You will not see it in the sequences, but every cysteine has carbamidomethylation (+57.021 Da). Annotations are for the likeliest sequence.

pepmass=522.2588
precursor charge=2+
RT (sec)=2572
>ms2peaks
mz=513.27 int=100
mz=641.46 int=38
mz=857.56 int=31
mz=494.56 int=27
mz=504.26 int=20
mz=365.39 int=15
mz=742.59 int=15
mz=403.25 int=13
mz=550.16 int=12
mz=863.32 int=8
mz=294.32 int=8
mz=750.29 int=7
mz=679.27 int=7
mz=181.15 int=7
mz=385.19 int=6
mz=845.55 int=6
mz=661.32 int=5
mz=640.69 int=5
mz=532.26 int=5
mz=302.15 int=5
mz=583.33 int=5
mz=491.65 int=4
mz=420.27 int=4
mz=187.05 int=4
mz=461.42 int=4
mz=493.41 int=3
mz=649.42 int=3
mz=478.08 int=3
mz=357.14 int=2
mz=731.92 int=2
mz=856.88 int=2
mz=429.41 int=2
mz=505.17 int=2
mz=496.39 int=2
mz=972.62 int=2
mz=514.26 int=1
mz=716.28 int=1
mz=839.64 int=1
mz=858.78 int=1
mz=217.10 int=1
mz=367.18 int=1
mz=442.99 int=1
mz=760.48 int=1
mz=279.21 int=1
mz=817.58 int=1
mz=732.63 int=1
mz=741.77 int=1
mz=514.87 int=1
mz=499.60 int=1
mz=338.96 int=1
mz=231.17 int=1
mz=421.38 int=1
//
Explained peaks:
181.15	y1+ +R[+6.0201]
294.32	y2+ +L
365.39	y3+ +A
494.56	y4+ +E
641.46	y5+ +F
742.59	y6+ +T
857.56	y7+ +D
187.05	b2+ +AD
302.15	b3+ +D
403.25	b4+ +T
550.16	b5+ +F
679.27	b6+ +E
750.29	b7+ +A
863.32	b8+ +L
385.19	b4-H2O+
532.26	b5-H2O+
661.32	b6-H2O+
845.55	b8-H2O+
513.27	p-H2O++
Proposed sequence: ADDTFEALR[+6.0201]
Reliability: 0.99
Modified residues: a heavy SILAC label on R9; Molecular formula: C38[13C]6H68N12O17; Theoretical neutral mass: 1042.5027 Da; Explained intensity: 79%; Bond coverage: 7 of 8; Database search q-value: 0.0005; Protein: Elongin-B (Elob, P62869); Protein positions: 81-89

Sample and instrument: The sample is from Mus musculus. Sample details: strain: TtT/GF; material: cultured cells; silac mix: vehicle (light) and TGFβ (heavy); fraction: fraction 1. Protease for the digest: trypsin. Tandem mass spectra were obtained on LTQ Orbitrap. Expect fragment mass errors of up to 0.5 m/z.